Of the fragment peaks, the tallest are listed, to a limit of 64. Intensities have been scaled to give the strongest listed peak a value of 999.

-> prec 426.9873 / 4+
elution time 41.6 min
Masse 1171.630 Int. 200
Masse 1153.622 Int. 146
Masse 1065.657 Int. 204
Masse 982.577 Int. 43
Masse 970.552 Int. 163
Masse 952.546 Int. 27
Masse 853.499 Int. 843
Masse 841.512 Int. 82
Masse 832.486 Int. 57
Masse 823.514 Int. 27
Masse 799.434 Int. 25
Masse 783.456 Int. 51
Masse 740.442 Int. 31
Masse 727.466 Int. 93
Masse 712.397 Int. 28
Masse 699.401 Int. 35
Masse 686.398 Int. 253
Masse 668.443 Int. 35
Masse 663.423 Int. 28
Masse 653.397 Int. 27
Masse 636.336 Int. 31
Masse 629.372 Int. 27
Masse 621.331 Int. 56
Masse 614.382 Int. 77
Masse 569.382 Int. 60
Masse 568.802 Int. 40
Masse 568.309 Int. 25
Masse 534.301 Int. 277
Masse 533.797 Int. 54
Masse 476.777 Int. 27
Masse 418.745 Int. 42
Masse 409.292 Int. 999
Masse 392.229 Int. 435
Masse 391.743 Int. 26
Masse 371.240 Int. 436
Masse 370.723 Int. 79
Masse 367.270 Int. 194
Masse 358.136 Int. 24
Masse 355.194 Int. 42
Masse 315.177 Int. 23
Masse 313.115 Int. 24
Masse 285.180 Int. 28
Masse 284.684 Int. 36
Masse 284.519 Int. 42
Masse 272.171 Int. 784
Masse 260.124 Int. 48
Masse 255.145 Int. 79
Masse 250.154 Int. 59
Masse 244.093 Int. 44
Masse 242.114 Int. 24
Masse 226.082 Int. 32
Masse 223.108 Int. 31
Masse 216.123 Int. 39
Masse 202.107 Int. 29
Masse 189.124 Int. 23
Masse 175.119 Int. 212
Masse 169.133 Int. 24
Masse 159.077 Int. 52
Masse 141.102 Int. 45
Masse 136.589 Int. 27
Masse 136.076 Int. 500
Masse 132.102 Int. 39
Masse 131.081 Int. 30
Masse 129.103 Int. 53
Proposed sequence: TGTIKLLNENSYVPR (prob. 0.99)
PTMs: none | Formula: C75H125N21O24 | Precursor mass error: -0.3 ppm | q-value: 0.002 | Protein: Transferrin receptor protein 1 (TFRC, P02786) | Neutral mass: 1703.920 Da | Order not shown by the fragments: T1-G2, I4-L6
Assignments: y1 175.119, y2 272.171, y2^2 136.589, y3 371.240, y4 534.301, y5 621.331, b2 159.077, b3 260.124, b6 614.382, b7 727.466, b8 841.512, b9 970.552, b11 1171.630, y2-NH3 255.145, b3-H2O 242.114, b4-H2O 355.194, b9-H2O 952.546, b9-H2O^2 476.777, b10-H2O^2 533.797, b11-H2O 1153.622, a2 131.081, int(NE-H2O) 226.082, int(NE) 244.093, int(NEN) 358.136, imm(Y) 136.076

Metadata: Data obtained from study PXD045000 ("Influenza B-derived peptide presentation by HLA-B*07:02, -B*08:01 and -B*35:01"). The sample was taken from Homo sapiens. Sample conditions: strain: C1R.B*07:02; material: B-lymphoblastoid cells; genotype: transfected with HLA-B*07:02; treatment: uninfected; extract: HLA class I peptides immunopurified with W6/32 antibody; fraction: pool 8. Undigested sample; no protease applied. The mass spectrometer was Q Exactive.